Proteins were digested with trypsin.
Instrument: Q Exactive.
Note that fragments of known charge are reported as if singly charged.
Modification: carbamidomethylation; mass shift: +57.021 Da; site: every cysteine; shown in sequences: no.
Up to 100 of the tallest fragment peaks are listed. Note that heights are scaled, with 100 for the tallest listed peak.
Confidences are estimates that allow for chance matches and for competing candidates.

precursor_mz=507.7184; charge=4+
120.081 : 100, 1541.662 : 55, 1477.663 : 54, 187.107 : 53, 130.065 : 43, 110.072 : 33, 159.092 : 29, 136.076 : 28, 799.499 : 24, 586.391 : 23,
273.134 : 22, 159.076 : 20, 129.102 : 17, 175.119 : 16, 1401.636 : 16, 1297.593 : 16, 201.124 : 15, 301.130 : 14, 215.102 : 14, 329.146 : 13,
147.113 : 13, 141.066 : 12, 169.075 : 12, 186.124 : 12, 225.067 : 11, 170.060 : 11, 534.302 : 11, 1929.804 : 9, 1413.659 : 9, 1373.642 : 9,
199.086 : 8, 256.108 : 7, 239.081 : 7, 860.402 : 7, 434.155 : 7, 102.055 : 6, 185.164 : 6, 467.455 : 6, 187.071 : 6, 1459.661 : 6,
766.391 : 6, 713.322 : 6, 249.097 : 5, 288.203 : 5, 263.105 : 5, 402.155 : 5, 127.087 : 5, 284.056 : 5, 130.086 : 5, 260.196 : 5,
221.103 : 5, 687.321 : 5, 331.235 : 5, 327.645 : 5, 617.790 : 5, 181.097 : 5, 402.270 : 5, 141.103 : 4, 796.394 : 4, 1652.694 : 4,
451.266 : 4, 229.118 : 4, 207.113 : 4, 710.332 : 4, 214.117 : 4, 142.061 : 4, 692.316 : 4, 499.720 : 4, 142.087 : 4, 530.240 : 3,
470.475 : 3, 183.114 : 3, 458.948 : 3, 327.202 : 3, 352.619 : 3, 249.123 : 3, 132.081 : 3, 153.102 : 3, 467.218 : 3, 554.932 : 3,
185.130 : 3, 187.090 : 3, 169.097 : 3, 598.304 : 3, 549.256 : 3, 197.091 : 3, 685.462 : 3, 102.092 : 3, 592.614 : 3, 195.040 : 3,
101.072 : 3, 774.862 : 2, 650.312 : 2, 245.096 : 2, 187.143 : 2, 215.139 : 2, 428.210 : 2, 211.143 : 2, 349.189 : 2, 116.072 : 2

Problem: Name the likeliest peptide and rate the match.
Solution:
  NWGEPM[+15.9949]HYHFDM[+15.9949]YIR	near certain, 98%

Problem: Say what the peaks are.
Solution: 120.081 [imm F]; 1541.662 [y11]; 1477.663 [y11-CH4SO]; 110.072 [imm H]; 159.092 [imm W]; 136.076 [imm Y]; 273.134 [a2]; 175.119 [y1]; 1297.593 [y9]; 301.130 [b2]; 534.302 [y4-CH4SO]; 860.402 [y6]; 102.055 [imm E]; 713.322 [y5]; 288.203 [y2]; 796.394 [y6-CH4SO]; 1652.694 [y12-H2O]; 451.266 [y3]; 598.304 [y4]

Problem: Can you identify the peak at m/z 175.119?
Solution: m/z 175.119 is identified as y1, representing the last residue (R), charge 1+.

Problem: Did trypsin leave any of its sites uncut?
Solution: Missed sites: 0.